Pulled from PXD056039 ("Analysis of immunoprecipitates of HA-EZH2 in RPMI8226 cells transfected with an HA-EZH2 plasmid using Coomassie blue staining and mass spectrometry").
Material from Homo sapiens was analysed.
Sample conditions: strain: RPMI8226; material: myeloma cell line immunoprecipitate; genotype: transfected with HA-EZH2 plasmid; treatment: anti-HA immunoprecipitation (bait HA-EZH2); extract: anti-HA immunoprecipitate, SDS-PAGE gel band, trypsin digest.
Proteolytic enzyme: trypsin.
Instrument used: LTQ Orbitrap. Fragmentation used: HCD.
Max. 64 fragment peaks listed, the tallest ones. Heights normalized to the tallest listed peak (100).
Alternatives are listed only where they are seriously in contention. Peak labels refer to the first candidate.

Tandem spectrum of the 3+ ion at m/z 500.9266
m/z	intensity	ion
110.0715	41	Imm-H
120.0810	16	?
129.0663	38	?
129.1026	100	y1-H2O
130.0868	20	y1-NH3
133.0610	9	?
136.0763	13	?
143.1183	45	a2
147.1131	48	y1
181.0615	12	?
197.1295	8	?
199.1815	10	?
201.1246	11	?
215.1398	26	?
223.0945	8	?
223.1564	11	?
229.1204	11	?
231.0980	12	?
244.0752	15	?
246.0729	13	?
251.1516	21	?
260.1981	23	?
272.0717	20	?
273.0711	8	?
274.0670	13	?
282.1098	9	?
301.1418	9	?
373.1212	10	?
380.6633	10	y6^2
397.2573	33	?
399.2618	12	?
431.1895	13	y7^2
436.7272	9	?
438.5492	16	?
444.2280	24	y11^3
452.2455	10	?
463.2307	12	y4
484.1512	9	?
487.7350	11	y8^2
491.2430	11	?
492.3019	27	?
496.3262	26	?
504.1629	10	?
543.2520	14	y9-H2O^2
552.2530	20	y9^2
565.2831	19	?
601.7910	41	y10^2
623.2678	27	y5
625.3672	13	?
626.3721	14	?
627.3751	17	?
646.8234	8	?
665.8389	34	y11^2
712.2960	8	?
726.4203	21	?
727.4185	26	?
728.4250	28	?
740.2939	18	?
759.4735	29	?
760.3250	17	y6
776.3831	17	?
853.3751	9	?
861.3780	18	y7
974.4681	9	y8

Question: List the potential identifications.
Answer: GLKVEITHC[Carbamidomethyl]GQMK [confident, 99%]